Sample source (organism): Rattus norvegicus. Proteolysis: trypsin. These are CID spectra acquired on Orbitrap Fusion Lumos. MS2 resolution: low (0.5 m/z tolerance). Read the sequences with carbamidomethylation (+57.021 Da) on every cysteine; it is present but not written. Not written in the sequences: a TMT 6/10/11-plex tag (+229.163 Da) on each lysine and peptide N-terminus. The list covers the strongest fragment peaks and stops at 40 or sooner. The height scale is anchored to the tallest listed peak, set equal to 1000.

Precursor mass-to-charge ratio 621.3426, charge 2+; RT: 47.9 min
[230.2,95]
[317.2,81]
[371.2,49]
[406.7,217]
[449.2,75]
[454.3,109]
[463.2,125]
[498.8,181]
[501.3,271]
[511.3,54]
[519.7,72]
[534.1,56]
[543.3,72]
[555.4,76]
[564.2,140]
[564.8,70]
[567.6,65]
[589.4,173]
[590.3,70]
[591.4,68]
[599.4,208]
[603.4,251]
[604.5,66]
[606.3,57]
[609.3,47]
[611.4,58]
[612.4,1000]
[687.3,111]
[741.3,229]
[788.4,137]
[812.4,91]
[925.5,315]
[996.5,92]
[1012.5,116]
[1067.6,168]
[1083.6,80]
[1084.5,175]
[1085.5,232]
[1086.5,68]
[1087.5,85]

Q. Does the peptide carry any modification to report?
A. Negative.

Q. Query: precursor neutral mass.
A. Neutral mass: 1240.671 Da; formula: (m/z − 1.00728) × 2.

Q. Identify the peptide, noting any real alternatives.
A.
1) SHTGEAIAAR (high, 99%)

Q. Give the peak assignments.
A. 501.3 is y5, 687.3 is y7, 788.4 is y8, 925.5 is y9, 454.3 is b2, 555.4 is b3, 741.3 is b5, 371.2 is b5^2, 812.4 is b6, 406.7 is b6^2, 996.5 is b8, 498.8 is b8^2, 1067.6 is b9, 317.2 is y3 or b1, 463.2 is y9^2 or b7^2